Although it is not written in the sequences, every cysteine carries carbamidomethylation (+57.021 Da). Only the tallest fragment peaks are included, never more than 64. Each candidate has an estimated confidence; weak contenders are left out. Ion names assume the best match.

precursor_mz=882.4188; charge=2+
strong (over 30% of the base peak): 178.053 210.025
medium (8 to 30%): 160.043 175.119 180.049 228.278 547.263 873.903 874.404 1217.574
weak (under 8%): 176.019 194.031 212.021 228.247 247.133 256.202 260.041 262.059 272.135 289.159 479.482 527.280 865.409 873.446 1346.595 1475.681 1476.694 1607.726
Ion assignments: y1 175.119; y2 289.159; y13 1607.726; b4 547.263; b7 873.446; b10 1217.574; b12 1475.681; y2-NH3 272.135; precursor-NH3²⁺ 873.903; precursor-NH3²⁺ iso1 874.404; b12 iso1 1476.694
Best hit: RFQDINVENTEENR (90%)
Modified residues: none
Precursor error: -0.2 ppm
Cleavages seen: 6 of 13
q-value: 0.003
Source protein: Structure-specific endonuclease subunit SLX1 homolog (DBV15_02247, A0A4S2KTV7)
Residues: 48-61
Observed mass: 1762.823 Da
Residues whose order the peaks leave open: F2-D4, I5-V7, E8-T10

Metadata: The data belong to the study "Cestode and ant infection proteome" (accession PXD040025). Taxon: Temnothorax nylanderi. Enzymatic digestion was performed using trypsin. Spectra were acquired by HCD fragmentation; the instrument was Q Exactive HF.